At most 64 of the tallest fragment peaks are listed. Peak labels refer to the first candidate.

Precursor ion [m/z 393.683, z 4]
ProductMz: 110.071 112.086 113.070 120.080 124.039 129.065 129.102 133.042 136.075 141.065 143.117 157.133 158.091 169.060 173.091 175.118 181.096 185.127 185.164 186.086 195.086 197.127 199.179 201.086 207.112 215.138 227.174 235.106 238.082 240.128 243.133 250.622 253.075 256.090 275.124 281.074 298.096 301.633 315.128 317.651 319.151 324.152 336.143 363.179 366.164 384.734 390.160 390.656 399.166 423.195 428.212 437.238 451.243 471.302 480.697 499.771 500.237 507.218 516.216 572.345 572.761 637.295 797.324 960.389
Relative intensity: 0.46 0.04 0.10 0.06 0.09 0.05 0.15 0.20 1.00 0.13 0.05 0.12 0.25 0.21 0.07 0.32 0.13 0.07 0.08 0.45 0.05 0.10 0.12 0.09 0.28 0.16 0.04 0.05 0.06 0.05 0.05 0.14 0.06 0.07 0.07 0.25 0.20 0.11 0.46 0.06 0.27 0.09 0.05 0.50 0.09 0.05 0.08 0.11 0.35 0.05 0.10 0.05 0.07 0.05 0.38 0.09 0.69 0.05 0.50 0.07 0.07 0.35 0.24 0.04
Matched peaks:
  110.071 imm(H)
  112.086 imm(R-NH3)
  133.042 imm(C(cam))
  136.075 imm(Y)
  157.133 int(IA-CO)
  158.091 a2
  169.060 b2-NH3
  173.091 int(AE-CO)
  175.118 y1
  185.127 int(IA)
  186.086 b2
  195.086 int(HG)
  199.179 int(II-CO)
  201.086 int(AE)
  207.112 int(AY-CO)
  215.138 int(EI-CO)
  227.174 int(II)
  235.106 int(AY)
  243.133 int(EI)
  250.622 y4^2
  275.124 int(HH)
  298.096 int(C[Carbamidomethyl]H)
  315.128 b3
  319.151 y5^2
  363.179 y3
  390.656 y6-NH3^2
  399.166 y6^2
  428.212 b4
  480.697 y7^2
  500.237 y4
  516.216 y8^2
  572.761 y9^2
  637.295 y5
  797.324 y6
  960.389 y7
Call: NAEIIAYC[Carbamidomethyl]HHGMR 99%
Mods: carbamidomethylation on C8; Molecular formula: C66H102N22O19S2; Calculated mass: 1570.7133 Da; Matched intensity: 78%; Bonds covered: 10 of 12; From protein: Putative Thiosulfate sulfurtransferase GlpE (NITMOv2_4164, A0A0K2GI61); Order taken from the database: N1-A2, G11-M12

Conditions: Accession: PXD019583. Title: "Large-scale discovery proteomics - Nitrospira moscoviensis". The sample was prepared from Nitrospira moscoviensis. Experimental condition: run type: fraction series; strain: M-1; genome: NZ_CP011801.1; material: cells; medium: NOB mineral salts medium with nitrite; setting: membrane bioreactor, steady state; extract: soluble protein fraction, high pH reversed-phase fractionated; fraction: high pH fraction 4. The protease used was trypsin. Instrument used: Q Exactive.